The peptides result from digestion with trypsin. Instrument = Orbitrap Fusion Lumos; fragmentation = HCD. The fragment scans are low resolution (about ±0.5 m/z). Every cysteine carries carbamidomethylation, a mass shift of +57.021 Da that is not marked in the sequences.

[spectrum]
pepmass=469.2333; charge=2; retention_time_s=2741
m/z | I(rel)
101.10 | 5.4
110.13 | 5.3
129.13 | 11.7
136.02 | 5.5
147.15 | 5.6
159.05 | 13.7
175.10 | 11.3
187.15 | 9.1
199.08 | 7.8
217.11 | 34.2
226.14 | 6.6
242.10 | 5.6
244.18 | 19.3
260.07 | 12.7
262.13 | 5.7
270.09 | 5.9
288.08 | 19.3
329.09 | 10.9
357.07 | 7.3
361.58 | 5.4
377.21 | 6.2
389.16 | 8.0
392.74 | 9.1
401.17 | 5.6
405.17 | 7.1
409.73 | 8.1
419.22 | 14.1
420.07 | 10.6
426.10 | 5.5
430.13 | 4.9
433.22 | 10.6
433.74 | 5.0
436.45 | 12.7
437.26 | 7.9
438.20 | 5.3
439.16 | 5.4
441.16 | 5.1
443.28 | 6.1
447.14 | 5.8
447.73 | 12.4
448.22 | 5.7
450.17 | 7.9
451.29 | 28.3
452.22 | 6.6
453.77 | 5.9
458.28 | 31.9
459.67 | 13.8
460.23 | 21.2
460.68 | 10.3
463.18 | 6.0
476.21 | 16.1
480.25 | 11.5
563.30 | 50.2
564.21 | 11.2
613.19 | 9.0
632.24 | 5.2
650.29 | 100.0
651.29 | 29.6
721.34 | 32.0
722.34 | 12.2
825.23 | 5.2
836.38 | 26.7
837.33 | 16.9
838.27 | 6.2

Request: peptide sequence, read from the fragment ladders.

The uncharged mass of the precursor at m/z 469.2333 (2+) is 936.452 Da.

y ladder, read from the C-terminal end, beginning with water plus a proton (19.018):
y1 175.10: +156.08 = R
y3 389.16: +214.06 = a gap that may be D + V, or L/I + T (this step gives no order)
y4 476.21: +87.05 = S
y5 563.30: +87.09 = S
y6 650.29: +86.99 = S
y7 721.34: +71.05 = A
y8 836.38: +115.04 = D
What remains between the final y ion and the whole peptide (MH+)? 101.08 = T

These steps get as far as TDASSS<214.06>R, leaving the gaps open.

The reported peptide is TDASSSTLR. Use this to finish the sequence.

214.06: TL, 214.132 by calculation
Peptide mass: 936.451 Da (calculated).

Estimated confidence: almost certain
Identified fragments:
  650.29 y6
  563.30 y5
  217.11 b2
  721.34 y7
  458.28 y4-H2O
  651.29 y6 13C
  836.38 y8
  460.23 p-H2O²⁺
  288.08 b3 or y2
  837.33 y8 13C
  476.21 y4
  260.07 a3
  722.34 y7 13C
  175.10 y1
  564.21 y5 13C
  389.16 y3
  199.08 b2-H2O
  357.07 b4-H2O
  270.09 b3-H2O